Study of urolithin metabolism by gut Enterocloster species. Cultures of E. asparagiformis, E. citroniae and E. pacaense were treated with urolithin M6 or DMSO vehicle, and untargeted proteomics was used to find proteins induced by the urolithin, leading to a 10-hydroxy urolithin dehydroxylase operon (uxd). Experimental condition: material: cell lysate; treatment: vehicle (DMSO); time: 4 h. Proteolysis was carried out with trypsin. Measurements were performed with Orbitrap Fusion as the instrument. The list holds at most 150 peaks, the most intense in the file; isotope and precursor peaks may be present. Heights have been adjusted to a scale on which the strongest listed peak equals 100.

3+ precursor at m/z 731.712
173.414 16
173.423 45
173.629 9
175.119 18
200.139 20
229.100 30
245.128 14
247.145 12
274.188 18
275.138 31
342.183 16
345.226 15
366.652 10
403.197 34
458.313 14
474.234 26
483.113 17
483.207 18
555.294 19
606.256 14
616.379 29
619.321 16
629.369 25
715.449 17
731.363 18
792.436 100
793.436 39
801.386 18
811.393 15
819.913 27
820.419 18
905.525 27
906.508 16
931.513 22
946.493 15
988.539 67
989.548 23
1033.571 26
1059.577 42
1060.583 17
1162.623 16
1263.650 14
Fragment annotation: 175.119 [y1 +R], 274.188 [y2 +V], 629.369 [y5 +QNI], 792.436 [y6 +Y], 905.525 [y7 +I], 1033.571 [y8 +Q], 1162.623 [y9 +E], 1263.650 [y10 +T], 819.913 [y13(2+) +PFM], 555.294 [b6], 811.393 [y13-NH3(2+)], 342.183 [int(PMI)], 606.256 [int(PFMTE)], 793.436 [y6 iso1], 820.419 [y13(2+) iso1]
Best hit: AAAPMIPFMTEQIYQNIVR
Assignment confidence: 0.50
Runners-up: AAAPMIPFMTEQIYQNLVR - 0.50
Leucine and isoleucine cannot be told apart here.
Measured neutral mass: 2192.114 Da